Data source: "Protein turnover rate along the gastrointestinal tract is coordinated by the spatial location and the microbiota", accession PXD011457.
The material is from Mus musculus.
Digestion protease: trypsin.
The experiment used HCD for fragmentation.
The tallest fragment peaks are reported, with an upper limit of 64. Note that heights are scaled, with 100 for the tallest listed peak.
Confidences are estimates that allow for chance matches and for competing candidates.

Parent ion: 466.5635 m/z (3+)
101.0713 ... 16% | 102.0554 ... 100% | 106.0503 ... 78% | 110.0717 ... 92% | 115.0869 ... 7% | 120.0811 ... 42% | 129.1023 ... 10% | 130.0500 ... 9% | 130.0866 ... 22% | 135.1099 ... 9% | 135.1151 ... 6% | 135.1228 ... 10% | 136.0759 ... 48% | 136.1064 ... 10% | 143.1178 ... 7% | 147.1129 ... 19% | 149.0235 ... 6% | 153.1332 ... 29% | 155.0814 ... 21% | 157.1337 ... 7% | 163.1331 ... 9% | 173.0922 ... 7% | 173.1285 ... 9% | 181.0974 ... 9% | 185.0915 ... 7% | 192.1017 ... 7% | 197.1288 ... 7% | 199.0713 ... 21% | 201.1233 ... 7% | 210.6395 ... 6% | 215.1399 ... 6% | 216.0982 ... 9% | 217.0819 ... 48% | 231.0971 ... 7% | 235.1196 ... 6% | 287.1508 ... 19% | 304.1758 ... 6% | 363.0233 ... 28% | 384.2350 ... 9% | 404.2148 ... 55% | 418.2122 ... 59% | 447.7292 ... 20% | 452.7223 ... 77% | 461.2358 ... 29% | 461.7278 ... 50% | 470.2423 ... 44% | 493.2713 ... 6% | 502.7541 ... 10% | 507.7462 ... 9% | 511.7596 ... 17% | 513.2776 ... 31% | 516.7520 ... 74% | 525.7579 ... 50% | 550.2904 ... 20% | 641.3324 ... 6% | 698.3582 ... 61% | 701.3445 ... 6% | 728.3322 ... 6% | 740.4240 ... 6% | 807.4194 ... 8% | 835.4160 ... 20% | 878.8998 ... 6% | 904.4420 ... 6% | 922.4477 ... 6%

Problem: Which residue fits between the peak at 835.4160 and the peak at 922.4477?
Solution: The observed gap, 87.0317, agrees with the residue mass of serine (S), 87.0320.

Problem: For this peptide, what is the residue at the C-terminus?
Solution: Serine (S).

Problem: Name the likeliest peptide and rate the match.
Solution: RGLGEAGGHSQIES 99%

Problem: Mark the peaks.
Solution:
- 101.0713: imm Q
- 102.0554: imm E
- 106.0503: y1
- 110.0717: imm H
- 216.0982: SQ internal
- 217.0819: y2-H2O
- 384.2350: b4
- 418.2122: b9++
- 452.7223: b10-H2O++
- 461.7278: b10++
- 513.2776: b5
- 516.7520: b11-H2O++
- 525.7579: b11++
- 641.3324: b7
- 698.3582: b8
- 807.4194: a9
- 835.4160: b9
- 904.4420: b10-H2O
- 922.4477: b10